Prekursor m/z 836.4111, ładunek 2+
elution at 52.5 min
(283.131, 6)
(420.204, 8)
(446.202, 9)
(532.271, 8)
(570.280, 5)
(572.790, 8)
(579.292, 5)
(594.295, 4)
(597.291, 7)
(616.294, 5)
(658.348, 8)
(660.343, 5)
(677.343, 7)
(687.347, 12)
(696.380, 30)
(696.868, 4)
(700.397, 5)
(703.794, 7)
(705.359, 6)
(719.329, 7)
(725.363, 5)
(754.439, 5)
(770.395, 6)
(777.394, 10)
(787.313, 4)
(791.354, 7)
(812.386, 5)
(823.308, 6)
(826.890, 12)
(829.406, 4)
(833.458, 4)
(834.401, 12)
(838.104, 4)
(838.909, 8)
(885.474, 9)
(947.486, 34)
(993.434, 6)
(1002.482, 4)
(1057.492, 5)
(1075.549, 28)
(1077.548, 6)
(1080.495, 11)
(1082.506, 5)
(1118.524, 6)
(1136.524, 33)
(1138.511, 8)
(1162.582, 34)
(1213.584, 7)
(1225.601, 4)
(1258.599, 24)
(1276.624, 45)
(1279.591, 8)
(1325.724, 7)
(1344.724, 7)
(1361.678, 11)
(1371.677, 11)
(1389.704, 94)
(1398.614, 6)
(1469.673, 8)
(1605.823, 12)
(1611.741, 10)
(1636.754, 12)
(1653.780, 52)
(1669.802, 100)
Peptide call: KLM(ox)TTNEIQSNIYT (near certain)
Intensity explained: 37%; Bonds covered: 7 of 13; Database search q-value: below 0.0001
Labelled peaks:
(283.131, 6) = y2
(420.204, 8) = ?
(446.202, 9) = ?
(532.271, 8) = ?
(570.280, 5) = ?
(572.790, 8) = b10-H2O++
(579.292, 5) = ?
(594.295, 4) = ?
(597.291, 7) = y5
(616.294, 5) = ?
(658.348, 8) = ?
(660.343, 5) = ?
(677.343, 7) = ?
(687.347, 12) = b6-H2O
(696.380, 30) = ?
(696.868, 4) = ?
(700.397, 5) = ?
(703.794, 7) = ?
(705.359, 6) = b6
(719.329, 7) = ?
(725.363, 5) = ?
(754.439, 5) = ?
(770.395, 6) = ?
(777.394, 10) = ?
(787.313, 4) = ?
(791.354, 7) = ?
(812.386, 5) = ?
(823.308, 6) = ?
(826.890, 12) = ?
(829.406, 4) = ?
(833.458, 4) = ?
(834.401, 12) = b7
(838.104, 4) = ?
(838.909, 8) = ?
(885.474, 9) = ?
(947.486, 34) = b8
(993.434, 6) = ?
(1002.482, 4) = ?
(1057.492, 5) = ?
(1075.549, 28) = b9
(1077.548, 6) = ?
(1080.495, 11) = ?
(1082.506, 5) = ?
(1118.524, 6) = ?
(1136.524, 33) = ?
(1138.511, 8) = ?
(1162.582, 34) = b10
(1213.584, 7) = ?
(1225.601, 4) = ?
(1258.599, 24) = b11-H2O
(1276.624, 45) = b11
(1279.591, 8) = ?
(1325.724, 7) = ?
(1344.724, 7) = ?
(1361.678, 11) = ?
(1371.677, 11) = b12-H2O
(1389.704, 94) = b12
(1398.614, 6) = ?
(1469.673, 8) = ?
(1605.823, 12) = ?
(1611.741, 10) = ?
(1636.754, 12) = ?
(1653.780, 52) = ?
(1669.802, 100) = ?

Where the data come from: The sample material stems from Homo sapiens. Sample details: material: esophageal biopsy. The proteins were cleaved with trypsin. Instrument of acquisition: timsTOF Pro 2.